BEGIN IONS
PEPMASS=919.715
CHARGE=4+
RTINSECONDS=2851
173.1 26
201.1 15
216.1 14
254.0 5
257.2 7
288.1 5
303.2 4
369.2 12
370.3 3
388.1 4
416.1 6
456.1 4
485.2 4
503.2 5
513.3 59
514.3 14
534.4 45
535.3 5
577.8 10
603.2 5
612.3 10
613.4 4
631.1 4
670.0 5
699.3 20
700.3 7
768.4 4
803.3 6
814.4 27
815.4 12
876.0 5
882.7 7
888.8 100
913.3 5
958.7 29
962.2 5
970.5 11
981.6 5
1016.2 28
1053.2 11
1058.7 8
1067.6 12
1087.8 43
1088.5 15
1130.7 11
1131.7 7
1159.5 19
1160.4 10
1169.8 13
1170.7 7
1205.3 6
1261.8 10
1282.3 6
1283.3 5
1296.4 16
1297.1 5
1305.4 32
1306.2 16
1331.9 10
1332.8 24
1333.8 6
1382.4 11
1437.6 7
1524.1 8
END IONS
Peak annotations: 888.8 = y26^3, 513.3 = y4, 534.4 = y10^2, 1087.8 = y32^3 or b33^3, 1305.4 = b26^2, 958.7 = y28^3, 1016.2 = y30^3 or b31-H2O^3, 814.4 = y7, 173.1 = a2, 699.3 = y6, 1159.5 = y34^3, 1296.4 = b26-H2O^2, 201.1 = b2, 514.3 = y4+i, 1169.8 = b23^2, 1067.6 = y10, 815.4 = y7+i, 970.5 = y9, 1382.4 = b28^2, 612.3 = y5, 1331.9 = y26^2, 577.8 = y11^2, 1261.8 = b25^2, 700.3 = y6+i, 257.2 = y4^2, 803.3 = b8, 670.0 = y13^2, 913.3 = y8, 503.2 = b5, 288.1 = b3, 303.2 = y2, 613.4 = y5+i, 485.2 = b5-H2O
Top hit: SLSQSQGDPLPPAHTGTFRTSTAPSSPGVDSVPLQR
Assignment confidence: very strong, 99%
Next best: -
Modified residues: none
Elemental formula: C157H251N47O55
Calculated monoisotopic mass: 3674.8289 Da
Share of listed intensity explained: 72%
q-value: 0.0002
Protein match: Catenin delta-2 (Ctnnd2, O35927)
Taxon: Mus musculus
Observed mass: 3674.831 Da

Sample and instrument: The sample is from Mus musculus. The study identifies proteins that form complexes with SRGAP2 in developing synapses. Experimental condition: strain: Swiss; material: brain synaptic membrane fraction; time: postnatal day 15; extract: co-immunoprecipitation, on-bead tryptic digest. The proteins underwent trypsin digestion. The measurements used Orbitrap Fusion as the mass spectrometer and HCD for fragmentation. Fragment masses are of low resolution, good to about 0.5 m/z.